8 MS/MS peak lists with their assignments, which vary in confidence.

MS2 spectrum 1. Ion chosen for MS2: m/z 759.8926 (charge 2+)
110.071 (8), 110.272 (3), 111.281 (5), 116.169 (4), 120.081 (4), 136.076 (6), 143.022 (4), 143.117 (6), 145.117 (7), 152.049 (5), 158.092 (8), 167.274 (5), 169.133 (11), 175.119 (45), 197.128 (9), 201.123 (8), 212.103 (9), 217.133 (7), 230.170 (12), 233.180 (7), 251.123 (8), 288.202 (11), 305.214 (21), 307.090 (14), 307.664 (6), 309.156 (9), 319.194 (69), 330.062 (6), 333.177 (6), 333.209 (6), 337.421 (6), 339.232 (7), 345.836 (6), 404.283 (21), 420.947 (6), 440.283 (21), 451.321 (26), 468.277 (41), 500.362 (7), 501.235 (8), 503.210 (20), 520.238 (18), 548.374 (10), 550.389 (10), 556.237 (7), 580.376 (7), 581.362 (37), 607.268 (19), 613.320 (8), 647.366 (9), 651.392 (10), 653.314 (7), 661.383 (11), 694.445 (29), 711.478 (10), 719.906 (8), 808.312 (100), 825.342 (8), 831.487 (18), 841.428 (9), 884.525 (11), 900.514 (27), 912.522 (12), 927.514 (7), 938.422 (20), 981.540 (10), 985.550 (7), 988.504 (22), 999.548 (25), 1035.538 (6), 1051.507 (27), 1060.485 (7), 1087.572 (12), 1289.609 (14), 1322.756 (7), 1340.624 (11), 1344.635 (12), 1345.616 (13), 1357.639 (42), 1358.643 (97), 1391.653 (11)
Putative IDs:
1) [+304.2071]-YIIW[+31.9898]SPVC[+45.9877]R 40%
Identified fragments: 175.119 y1 | 520.238 y4 | 607.268 y5 | 825.342 y6 | 938.422 y7 | 1051.507 y8 | 468.277 b1 | 581.362 b2 | 694.445 b3 | 912.522 b4 | 999.548 b5 | 158.092 y1-NH3 | 307.090 y2-NH3 | 503.210 y4-NH3 | 808.312 y6-NH3 | 981.540 b5-H2O | 440.283 a1 | 884.525 a4 | 136.076 immonium Y | 305.214 whole tag

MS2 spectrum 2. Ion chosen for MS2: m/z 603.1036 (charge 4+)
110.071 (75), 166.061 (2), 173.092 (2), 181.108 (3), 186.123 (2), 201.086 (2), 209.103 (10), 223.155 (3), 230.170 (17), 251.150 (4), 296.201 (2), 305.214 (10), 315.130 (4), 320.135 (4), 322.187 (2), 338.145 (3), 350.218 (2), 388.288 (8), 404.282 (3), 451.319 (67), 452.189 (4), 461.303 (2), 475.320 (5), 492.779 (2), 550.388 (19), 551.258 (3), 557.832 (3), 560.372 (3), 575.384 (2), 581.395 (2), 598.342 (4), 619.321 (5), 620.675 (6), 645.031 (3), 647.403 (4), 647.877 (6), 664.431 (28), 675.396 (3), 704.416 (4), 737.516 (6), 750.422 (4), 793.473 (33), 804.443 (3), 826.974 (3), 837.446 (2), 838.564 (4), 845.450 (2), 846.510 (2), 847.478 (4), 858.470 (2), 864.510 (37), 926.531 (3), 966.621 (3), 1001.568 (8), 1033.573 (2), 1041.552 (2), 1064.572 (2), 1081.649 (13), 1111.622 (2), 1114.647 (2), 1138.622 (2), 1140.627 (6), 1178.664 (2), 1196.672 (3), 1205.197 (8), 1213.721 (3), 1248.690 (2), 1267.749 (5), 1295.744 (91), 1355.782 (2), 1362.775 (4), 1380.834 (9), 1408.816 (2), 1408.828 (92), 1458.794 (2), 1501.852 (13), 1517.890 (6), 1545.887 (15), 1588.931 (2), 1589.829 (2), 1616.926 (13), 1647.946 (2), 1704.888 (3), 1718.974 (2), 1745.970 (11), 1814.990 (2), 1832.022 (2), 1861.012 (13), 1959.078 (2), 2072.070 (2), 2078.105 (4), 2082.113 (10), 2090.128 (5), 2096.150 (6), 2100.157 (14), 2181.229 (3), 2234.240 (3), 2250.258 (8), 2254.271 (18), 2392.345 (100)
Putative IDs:
1) [TMTpro]-K[TMTpro]TQN[Deamidated]DVLHAENVK[TMTpro] 98%
Identified fragments: 451.319 y1 | 550.388 y2 | 664.431 y3 | 793.473 y4 | 864.510 y5 | 1001.568 y6 | 1114.647 y7 | 557.832 y7^2+ | 1213.721 y8 | 737.516 b1 | 838.564 b2 | 966.621 b3 | 1081.649 b4 | 1196.672 b5 | 1295.744 b6 | 1408.828 b7 | 1545.887 b8 | 1616.926 b9 | 1745.970 b10 | 620.675 b11^3+ | 1959.078 b12 | 647.403 y3-NH3 | 847.478 y5-NH3 | 492.779 y6-NH3^2+ | 1178.664 b5-H2O | 1267.749 a6 | 1380.834 a7 | 1517.890 a8 | 1588.931 a9 | 1205.197 precursor^2+ | 173.092 int AE-CO | 181.108 int HA-CO | 201.086 int AE | 209.103 int HA | 223.155 int LH-CO | 251.150 int LH | 315.130 int AEN | 320.135 int HAE-H2O | 322.187 int LHA | 338.145 int HAE | 350.218 int VLH | 452.189 int HAEN | 110.071 immonium H | 305.214 whole tag

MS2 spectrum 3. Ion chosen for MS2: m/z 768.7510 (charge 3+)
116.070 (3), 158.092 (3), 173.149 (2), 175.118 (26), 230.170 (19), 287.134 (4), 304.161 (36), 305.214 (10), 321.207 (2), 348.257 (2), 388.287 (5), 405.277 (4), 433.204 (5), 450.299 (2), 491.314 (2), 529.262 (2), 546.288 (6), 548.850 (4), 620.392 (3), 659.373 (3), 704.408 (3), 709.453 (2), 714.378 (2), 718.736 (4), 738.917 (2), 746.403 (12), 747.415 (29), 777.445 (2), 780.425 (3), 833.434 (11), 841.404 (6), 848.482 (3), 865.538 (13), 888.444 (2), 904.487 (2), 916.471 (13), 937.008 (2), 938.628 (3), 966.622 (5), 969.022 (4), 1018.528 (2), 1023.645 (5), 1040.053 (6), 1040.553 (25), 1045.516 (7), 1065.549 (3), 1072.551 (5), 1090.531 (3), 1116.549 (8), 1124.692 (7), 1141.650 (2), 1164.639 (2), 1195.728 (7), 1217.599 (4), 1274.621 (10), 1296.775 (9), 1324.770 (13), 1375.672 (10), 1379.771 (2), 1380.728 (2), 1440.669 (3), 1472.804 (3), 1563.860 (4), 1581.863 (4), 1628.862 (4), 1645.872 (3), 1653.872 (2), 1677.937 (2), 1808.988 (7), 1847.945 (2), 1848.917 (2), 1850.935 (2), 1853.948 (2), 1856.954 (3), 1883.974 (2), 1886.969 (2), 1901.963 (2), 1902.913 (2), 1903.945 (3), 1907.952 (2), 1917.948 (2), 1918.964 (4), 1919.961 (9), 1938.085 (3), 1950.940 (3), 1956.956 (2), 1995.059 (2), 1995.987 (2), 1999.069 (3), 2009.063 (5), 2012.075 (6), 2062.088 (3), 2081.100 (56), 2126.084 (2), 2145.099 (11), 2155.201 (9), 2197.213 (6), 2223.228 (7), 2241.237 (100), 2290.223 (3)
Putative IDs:
1) [TMTpro]-QK[TMTpro]TGTAEM[Oxidation]SSILEER 99%
Identified fragments: 175.118 y1 | 304.161 y2 | 433.204 y3 | 546.288 y4 | 659.373 y5 | 746.403 y6 | 833.434 y7 | 966.622 b3 | 1023.645 b4 | 1124.692 b5 | 1195.728 b6 | 1324.770 b7 | 1645.872 b10 | 158.092 y1-NH3 | 287.134 y2-NH3 | 529.262 y4-NH3 | 916.471 y8-CH4SO | 1045.516 y9-CH4SO | 1116.549 y10-CH4SO | 1217.599 y11-CH4SO | 1274.621 y12-CH4SO | 1375.672 y13-CH4SO | 1853.948 y14-H2O | 1581.863 b10-CH4SO | 405.277 a1 | 938.628 a3 | 1296.775 a7 | 747.415 precursor-CH4SO^3+ | 305.214 whole tag

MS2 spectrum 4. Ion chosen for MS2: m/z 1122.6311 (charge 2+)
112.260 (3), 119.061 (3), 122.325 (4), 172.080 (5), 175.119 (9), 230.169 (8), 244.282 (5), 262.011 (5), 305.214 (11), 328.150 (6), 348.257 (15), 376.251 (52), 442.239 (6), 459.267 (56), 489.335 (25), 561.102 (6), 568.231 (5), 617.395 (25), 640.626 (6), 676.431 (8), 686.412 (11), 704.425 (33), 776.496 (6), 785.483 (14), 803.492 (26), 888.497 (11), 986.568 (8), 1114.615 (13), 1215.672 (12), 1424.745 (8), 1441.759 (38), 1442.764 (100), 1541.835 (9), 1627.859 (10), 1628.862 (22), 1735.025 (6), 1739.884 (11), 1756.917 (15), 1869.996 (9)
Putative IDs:
1) [TMTpro]-ALQSVPETQVSILDNGLR 99%
Identified fragments: 175.119 y1 | 459.267 y4 | 986.568 y9 | 1114.615 y10 | 1215.672 y11 | 1441.759 y13 | 1627.859 y15 | 376.251 b1 | 489.335 b2 | 617.395 b3 | 704.425 b4 | 803.492 b5 | 442.239 y4-NH3 | 1424.745 y13-NH3 | 686.412 b4-H2O | 785.483 b5-H2O | 348.257 a1 | 676.431 a4 | 328.150 int PET | 305.214 whole tag

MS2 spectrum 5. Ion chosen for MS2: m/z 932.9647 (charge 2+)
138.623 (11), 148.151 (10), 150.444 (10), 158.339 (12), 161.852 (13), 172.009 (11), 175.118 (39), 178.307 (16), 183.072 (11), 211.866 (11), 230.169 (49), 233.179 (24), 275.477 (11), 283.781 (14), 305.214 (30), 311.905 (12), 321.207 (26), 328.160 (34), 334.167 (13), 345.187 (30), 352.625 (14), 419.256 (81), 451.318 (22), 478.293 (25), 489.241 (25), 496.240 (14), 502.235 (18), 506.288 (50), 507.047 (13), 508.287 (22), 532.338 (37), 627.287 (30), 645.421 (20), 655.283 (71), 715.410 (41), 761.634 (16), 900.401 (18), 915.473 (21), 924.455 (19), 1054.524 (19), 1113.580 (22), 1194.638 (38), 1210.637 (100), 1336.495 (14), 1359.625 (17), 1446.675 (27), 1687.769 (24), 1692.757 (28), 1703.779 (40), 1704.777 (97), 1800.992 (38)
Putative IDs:
1) [+304.2071]-NSC[+45.9877]PPTAELLGSP[+15.9949]GR 40%
Identified fragments: 175.118 y1 | 345.187 y3 | 489.241 y5 | 715.410 y7 | 1113.580 y11 | 1210.637 y12 | 1359.625 y13 | 1446.675 y14 | 419.256 b1 | 506.288 b2 | 655.283 b3 | 328.160 y3-NH3 | 478.293 a2 | 627.287 a3 | 924.455 precursor-NH3^2+ | 496.240 int PPTAE | 305.214 whole tag

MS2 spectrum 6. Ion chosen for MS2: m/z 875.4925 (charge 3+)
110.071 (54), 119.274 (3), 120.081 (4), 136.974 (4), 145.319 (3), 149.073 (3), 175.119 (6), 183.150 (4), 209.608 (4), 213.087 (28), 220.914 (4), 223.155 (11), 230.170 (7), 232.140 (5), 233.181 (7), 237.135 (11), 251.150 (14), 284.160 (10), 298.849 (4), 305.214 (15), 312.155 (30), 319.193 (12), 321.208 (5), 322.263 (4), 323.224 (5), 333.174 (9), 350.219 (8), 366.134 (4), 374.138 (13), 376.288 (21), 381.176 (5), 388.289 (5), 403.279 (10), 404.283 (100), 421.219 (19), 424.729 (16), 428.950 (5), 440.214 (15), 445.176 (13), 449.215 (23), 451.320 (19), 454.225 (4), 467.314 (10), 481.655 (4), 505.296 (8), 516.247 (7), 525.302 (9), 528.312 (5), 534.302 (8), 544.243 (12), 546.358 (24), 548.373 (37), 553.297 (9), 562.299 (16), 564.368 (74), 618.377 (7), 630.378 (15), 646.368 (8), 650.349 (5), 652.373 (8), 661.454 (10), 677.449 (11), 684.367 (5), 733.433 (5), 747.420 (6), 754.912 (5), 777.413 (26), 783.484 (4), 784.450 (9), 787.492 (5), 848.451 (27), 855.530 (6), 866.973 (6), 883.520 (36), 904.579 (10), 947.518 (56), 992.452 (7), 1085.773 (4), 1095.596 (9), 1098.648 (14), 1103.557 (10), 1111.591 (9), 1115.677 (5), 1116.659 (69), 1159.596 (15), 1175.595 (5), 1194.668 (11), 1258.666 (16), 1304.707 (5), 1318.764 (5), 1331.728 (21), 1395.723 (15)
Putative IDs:
1) [TMTpro]-VPEM[Oxidation]AVPDVHLPDVQLP[Oxidation]K[TMTpro] 70%
Identified fragments: 451.320 y1 | 564.368 y2 | 677.449 y3 | 904.579 y5 | 1116.659 y7 | 733.433 y10^2+ | 404.283 b1 | 630.378 b3 | 777.413 b4 | 848.451 b5 | 947.518 b6 | 1159.596 b8 | 1258.666 b9 | 1395.723 b10 | 754.912 b11^2+ | 546.358 y2-H2O | 1098.648 y7-H2O | 784.450 b5-CH4SO | 883.520 b6-CH4SO | 1095.596 b8-CH4SO | 1194.668 b9-CH4SO | 1331.728 b10-CH4SO | 376.288 a1 | 213.087 int PD | 223.155 int HL-CO | 237.135 int VH | 251.150 int HL | 312.155 int VPD | 350.219 int VHL | 374.138 int PEM[Oxidation] | 440.214 int PDVQ | 445.176 int PEM[Oxidation]A | 449.215 int PDVH | 544.243 int PEM[Oxidation]AV | 553.297 int PDVQL | 562.299 int PDVHL | 110.071 immonium H | 305.214 whole tag

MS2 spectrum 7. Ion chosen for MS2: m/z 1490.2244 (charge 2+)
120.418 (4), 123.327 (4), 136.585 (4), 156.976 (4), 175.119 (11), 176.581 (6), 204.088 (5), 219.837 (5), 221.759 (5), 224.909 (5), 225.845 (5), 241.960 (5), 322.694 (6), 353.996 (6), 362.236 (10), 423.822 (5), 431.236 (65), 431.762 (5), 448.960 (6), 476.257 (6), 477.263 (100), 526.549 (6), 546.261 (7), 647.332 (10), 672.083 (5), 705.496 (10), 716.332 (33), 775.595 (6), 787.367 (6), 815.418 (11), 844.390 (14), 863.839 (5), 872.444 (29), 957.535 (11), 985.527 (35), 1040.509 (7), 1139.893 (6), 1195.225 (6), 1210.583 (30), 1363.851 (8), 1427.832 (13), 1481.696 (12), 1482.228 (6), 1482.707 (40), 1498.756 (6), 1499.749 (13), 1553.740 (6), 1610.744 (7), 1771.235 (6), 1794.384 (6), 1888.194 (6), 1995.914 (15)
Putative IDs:
1) [TMTpro]-GDP[Oxidation]GPAGLP[Oxidation]GSQGAP[Oxidation]GTP[Oxidation]GPVGAP[Oxidation]GDAGQR 70%
Identified fragments: 175.119 y1 | 431.236 y4 | 546.261 y5 | 716.332 y7 | 787.367 y8 | 844.390 y9 | 1040.509 y11 | 1210.583 y13 | 1481.696 y16 | 362.236 b1 | 477.263 b2 | 647.332 b4 | 815.418 b6 | 872.444 b7 | 985.527 b8 | 1498.756 b14 | 957.535 a8

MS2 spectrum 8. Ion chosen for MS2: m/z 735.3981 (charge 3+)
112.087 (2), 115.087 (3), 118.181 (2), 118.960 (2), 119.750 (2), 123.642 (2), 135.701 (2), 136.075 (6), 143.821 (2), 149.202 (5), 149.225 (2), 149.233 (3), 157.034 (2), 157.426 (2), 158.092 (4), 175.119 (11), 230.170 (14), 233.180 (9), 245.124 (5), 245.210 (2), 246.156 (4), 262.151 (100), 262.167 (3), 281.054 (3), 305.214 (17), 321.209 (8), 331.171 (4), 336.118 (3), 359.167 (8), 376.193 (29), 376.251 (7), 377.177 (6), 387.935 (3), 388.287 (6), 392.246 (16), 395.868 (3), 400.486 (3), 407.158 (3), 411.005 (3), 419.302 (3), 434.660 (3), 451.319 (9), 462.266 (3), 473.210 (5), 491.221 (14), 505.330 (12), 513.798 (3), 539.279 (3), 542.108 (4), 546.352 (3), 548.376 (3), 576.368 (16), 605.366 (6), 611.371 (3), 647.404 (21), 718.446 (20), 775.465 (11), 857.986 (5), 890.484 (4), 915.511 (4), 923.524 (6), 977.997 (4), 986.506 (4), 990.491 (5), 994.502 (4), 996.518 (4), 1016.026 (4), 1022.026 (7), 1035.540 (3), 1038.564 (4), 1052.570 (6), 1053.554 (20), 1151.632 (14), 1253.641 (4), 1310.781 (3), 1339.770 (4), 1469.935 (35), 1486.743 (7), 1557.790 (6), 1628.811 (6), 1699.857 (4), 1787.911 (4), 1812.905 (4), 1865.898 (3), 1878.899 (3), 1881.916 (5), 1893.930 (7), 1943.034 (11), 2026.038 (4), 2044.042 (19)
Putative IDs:
1) [TMTpro]-SLAAAGYDVEK[TMTpro]NN[Deamidated]SR 85%
2) [TMTpro]-SLAAAGYDVEK[TMTpro]N[Deamidated]NSR 10%
Same sequence; the site is what is uncertain.
Identified fragments (best match): 175.119 y1 | 262.151 y2 | 377.177 y3 | 491.221 y4 | 923.524 y5 | 462.266 y5^2+ | 1052.570 y6 | 1151.632 y7 | 1486.743 y10 | 1557.790 y11 | 1628.811 y12 | 1699.857 y13 | 392.246 b1 | 505.330 b2 | 576.368 b3 | 647.404 b4 | 718.446 b5 | 775.465 b6 | 1053.554 b8 | 1943.034 b13 | 158.092 y1-NH3 | 245.124 y2-NH3 | 359.167 y3-H2O | 473.210 y4-H2O | 1035.540 b8-H2O | 548.376 a3 | 336.118 int GYD | 407.158 int AGYD | 112.087 immonium R-NH3 | 136.075 immonium Y | 305.214 whole tag

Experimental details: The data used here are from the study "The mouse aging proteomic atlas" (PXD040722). Sample organism: Mus musculus. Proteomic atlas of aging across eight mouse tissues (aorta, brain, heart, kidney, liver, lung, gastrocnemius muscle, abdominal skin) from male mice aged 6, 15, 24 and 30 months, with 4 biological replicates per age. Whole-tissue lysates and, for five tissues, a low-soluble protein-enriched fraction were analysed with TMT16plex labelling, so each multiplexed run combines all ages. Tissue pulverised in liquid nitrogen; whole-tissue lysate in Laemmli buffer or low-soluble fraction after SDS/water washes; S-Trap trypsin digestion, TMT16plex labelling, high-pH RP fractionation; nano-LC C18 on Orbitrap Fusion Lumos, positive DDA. The proteins underwent trypsin digestion. Instrument of acquisition: Orbitrap Fusion Lumos.